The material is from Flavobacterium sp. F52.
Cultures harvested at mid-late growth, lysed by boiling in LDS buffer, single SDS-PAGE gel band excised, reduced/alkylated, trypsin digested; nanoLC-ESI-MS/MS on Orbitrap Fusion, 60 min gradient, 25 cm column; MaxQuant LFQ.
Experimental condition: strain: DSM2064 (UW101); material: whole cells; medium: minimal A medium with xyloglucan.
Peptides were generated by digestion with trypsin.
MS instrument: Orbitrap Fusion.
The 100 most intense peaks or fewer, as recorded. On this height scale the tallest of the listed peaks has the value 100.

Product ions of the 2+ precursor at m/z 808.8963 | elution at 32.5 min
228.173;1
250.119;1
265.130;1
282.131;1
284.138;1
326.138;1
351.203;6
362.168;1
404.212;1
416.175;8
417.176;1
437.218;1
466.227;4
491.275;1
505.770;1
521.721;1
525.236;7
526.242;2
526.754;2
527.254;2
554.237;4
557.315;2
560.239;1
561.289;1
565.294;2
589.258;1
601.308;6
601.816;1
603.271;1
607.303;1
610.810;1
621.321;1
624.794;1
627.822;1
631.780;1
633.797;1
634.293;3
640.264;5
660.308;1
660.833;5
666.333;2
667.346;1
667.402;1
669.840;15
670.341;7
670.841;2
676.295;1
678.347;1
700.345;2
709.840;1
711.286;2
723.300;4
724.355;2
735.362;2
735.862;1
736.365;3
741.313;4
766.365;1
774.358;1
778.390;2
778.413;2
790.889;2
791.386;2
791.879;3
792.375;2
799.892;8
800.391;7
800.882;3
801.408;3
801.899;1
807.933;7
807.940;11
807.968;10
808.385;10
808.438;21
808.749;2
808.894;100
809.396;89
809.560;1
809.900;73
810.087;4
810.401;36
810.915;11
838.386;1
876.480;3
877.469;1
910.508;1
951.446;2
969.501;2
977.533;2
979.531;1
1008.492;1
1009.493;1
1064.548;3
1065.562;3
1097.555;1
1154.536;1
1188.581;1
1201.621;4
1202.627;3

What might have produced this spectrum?
FMHHSTPITVDFGK
Conf.: 99%

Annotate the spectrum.
  351.203 y3
  362.168 internal VDF
  416.175 b3
  417.176 b3 M+1
  466.227 y4
  526.754 b9++
  565.294 y5
  601.308 y11++
  624.794 b11-H2O++
  633.797 b11++
  640.264 b5
  660.833 y12-H2O++
  666.333 y6
  669.840 y12++
  670.341 y12++ M+1
  670.841 y12++ M+2
  723.300 b6-H2O
  735.362 y13++
  735.862 y13++ M+1
  741.313 b6
  799.892 p-H2O++
  800.391 p-H2O++ M+1
  808.894 p++
  809.396 p++ M+1
  809.900 p++ M+2
  810.401 p++ M+3
  876.480 y8
  951.446 b8
  977.533 y9
  1064.548 y10
  1201.621 y11
  1202.627 y11 M+1